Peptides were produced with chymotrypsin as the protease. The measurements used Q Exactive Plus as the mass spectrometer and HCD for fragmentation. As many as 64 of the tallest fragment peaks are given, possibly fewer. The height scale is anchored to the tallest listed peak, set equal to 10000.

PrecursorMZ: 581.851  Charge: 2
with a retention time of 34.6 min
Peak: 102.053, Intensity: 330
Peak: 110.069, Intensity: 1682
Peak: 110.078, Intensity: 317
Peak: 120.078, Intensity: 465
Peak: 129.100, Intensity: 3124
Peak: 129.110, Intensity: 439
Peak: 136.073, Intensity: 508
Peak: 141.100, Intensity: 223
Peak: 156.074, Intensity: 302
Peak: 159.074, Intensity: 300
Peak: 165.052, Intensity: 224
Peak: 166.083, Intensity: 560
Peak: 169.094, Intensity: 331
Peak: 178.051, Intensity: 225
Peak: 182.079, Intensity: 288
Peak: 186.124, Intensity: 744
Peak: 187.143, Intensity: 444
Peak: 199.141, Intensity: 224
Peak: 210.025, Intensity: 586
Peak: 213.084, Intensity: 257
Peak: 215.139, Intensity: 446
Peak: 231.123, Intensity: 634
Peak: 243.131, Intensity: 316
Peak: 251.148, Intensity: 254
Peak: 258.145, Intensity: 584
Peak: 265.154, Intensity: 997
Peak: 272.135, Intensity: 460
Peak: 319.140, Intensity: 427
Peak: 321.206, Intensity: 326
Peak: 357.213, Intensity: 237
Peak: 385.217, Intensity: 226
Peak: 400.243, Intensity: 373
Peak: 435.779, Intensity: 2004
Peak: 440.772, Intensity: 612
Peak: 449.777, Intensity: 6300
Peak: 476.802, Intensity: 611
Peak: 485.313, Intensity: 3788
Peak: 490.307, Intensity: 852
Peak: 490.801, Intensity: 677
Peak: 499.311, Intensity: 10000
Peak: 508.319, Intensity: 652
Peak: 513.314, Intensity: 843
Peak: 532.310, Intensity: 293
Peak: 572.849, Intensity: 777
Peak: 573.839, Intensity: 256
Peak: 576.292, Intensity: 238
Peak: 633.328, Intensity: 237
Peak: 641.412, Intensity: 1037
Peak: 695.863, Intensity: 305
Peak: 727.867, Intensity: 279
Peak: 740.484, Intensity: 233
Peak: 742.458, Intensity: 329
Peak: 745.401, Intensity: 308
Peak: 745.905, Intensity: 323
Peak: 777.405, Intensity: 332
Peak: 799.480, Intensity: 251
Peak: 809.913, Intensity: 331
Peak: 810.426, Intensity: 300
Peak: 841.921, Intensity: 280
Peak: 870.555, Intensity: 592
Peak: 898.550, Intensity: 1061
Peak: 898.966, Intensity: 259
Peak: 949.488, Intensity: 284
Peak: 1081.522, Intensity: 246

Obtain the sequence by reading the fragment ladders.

The neutral mass of the precursor (m/z 581.851, 2+) is 1161.687 Da.

Reading the b ions from the N-terminus, with a proton (1.007) as the start:
b2 272.135: +271.128 = a mass that would fit D + R
b3 385.217: +113.082 = L/I
b4 513.314: +128.097 = K
b5 641.412: +128.098 = K
b6 742.458: +101.046 = T
b7 799.480: +57.022 = G
b8 898.550: +99.070 = V
Beyond the last b ion, up to the whole peptide (MH+, less water): 246.13 = a mass that would fit F + V

The steps fix [271.128 Da]LKKTGV[246.13 Da], where a mass stands for residues that they leave open. L stands for leucine or isoleucine, which have the same mass.

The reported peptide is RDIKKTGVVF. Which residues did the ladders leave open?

The gap of 271.128 is RD, calculated 271.128.
The gap of 246.13 is VF, calculated 246.137.
The peptide's calculated mass is 1161.687 Da.

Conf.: firm, 99%
Ions assigned: 499.311: b9^2+ | 449.777: b8^2+ | 898.550: b8 | 641.412: b5 | 265.154: y2 | 490.307: b9-H2O^2+ | 513.314: b4 | 572.849: precursor-H2O^2+ | 490.801: b9-NH3^2+ | 440.772: b8-H2O^2+ | 870.555: a8 | 258.145: TGV internal | 166.083: y1 | 120.078: imm(F) | 272.135: b2 | 400.243: b7^2+ | 742.458: b6 | 321.206: b5^2+ | 799.480: b7 | 357.213: DIK internal | 385.217: b3